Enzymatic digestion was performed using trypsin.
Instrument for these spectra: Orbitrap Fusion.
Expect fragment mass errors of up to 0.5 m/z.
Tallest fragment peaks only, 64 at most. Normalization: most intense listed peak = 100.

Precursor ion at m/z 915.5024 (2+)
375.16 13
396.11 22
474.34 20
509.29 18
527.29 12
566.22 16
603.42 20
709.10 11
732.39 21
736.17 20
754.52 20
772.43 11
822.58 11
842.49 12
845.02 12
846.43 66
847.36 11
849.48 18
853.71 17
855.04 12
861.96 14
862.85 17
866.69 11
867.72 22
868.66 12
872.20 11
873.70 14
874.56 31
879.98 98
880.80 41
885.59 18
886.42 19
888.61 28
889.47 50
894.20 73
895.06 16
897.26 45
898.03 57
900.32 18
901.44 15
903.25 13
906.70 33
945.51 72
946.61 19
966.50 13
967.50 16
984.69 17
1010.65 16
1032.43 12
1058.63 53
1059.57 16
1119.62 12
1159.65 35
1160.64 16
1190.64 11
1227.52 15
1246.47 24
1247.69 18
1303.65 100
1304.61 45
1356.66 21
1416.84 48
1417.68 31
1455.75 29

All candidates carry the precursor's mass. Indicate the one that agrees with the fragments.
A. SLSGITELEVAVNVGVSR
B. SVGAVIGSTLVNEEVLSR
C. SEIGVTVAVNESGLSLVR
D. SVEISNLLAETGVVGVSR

B (SVGAVIGSTLVNEEVLSR). Totals of matched b and y ions: 2 for A, 21 for B, 3 for C and 3 for D.

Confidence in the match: 99%
Marked peaks:
y12: 1303.65
y8: 945.51
y7: 846.43
y9: 1058.63
y13: 1416.84
y12+i: 1304.61
y10: 1159.65
precursor-H2O^2: 906.70
y13+i: 1417.68
b15: 1455.75
y6: 732.39
b14: 1356.66
y5: 603.42
y4: 474.34
y8+i: 946.61
b10: 885.59
b6-H2O: 509.29
b11: 984.69
y10+i: 1160.64
y9+i: 1059.57
b13: 1227.52
b11-H2O: 966.50
y3: 375.16
b6: 527.29
y16^2: 822.58
y13^2: 709.10
b9: 772.43
y7+i: 847.36
y17^2: 872.20